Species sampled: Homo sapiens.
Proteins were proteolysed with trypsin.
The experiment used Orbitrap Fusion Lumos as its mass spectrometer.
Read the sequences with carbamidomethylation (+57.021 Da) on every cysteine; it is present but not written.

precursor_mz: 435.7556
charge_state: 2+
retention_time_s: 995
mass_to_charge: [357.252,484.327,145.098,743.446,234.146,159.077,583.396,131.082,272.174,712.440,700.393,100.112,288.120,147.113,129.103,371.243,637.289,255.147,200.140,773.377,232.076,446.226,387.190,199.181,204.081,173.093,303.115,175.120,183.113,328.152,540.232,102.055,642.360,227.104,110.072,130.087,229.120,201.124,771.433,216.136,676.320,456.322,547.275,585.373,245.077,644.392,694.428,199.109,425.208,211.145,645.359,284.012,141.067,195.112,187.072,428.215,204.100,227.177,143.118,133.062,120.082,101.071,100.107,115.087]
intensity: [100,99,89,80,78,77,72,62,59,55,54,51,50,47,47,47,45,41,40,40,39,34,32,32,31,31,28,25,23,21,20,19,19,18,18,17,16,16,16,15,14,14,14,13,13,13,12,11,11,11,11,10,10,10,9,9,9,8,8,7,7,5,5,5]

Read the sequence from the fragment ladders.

Precursor m/z 435.7556, charge 2+, neutral mass 869.497 Da.

The y ladder begins at 19.018 (water plus a proton) and is read from the C-terminus:
y1 175.120: +156.102 = R
y2 272.174: +97.054 = P
y3 371.243: +99.069 = V
y4 484.327: +113.084 = L/I
y5 583.396: +99.069 = V
y6 712.440: +129.044 = E
From the last y ion to the intact peptide (MH+): 158.06 = a gap that could be A + S, or G + T

b ions, from the N-terminus, starting at a proton (1.007):
b2 159.077: +158.070 = a gap that could be A + S, or G + T
b3 288.120: +129.043 = E
b4 387.190: +99.070 = V

Result: [158.070 Da]EVLVPR, incomplete where a mass is shown. Read L as L or I.

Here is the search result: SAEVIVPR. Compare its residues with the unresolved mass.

SA weighs 158.069, for the gap of 158.070.
Whole peptide: calculated 869.497 Da, measured 869.497.

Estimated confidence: 99%
Labelled peaks:
102.055 → immonium E
131.082 → a2
141.067 → b2-18
159.077 → b2
175.120 → y1
255.147 → y2-17
272.174 → y2
288.120 → b3
371.243 → y3
387.190 → b4
484.327 → y4
583.396 → y5
694.428 → y6-18
712.440 → y6